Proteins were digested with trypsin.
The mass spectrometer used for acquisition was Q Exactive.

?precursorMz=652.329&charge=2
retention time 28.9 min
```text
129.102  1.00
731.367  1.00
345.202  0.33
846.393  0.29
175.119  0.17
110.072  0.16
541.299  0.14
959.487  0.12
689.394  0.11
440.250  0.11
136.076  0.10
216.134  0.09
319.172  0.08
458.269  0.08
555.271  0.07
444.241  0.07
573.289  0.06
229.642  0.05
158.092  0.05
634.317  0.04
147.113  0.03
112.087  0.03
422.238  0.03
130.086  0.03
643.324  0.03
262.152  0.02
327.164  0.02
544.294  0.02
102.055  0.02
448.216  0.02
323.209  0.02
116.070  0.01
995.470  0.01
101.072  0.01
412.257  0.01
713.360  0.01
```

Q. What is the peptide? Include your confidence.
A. ESKIDPSVESGR, 0.99

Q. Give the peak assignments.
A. 102.055 [a1] | 112.087 [imm R-NH3] | 158.092 [y1-NH3] | 175.119 [y1] | 216.134 [internal SK] | 319.172 [y3] | 327.164 [b3-H2O] | 440.250 [b4-H2O] | 448.216 [y4] | 458.269 [b4] | 544.294 [y10^2] | 555.271 [b5-H2O] | 573.289 [b5] | 634.317 [y6] | 643.324 [precursor-H2O^2] | 713.360 [y7-H2O] | 731.367 [y7] | 846.393 [y8] | 959.487 [y9]